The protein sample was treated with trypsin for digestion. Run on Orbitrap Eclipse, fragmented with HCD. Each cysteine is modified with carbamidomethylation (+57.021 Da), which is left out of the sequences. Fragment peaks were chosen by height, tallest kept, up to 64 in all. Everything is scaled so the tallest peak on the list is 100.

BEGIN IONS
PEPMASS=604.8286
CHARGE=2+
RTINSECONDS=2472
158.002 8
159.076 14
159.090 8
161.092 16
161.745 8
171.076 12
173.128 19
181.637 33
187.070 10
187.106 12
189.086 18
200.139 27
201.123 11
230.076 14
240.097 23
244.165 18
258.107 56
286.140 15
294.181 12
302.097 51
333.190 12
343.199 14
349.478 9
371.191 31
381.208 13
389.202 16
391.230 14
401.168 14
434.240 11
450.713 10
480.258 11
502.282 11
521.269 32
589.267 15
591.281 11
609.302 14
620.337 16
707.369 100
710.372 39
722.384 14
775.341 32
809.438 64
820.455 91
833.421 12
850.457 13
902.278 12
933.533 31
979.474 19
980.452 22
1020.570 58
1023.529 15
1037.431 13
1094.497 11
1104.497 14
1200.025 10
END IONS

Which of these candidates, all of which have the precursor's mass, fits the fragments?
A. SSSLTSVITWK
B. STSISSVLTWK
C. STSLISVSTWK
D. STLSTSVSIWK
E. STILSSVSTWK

Select C (STSLISVSTWK). b and y ions matched in the spectrum: 2 for A, 7 for B, 11 for C, 5 for D and 8 for E.

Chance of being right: 99%
Fragment matches:
ion	m/z
y6	707.369
y7	820.455
y9	1020.570
b3-H2O	258.107
y4	521.269
b4-H2O	371.191
y8	933.533
int. SL-CO	173.128
b2	189.086
a2	161.092
y5	620.337
b4	389.202
int. SV	187.106
y2	333.190
b2-H2O	171.076
y3	434.240
int. SL	201.123
b5	502.282
imm(W)	159.090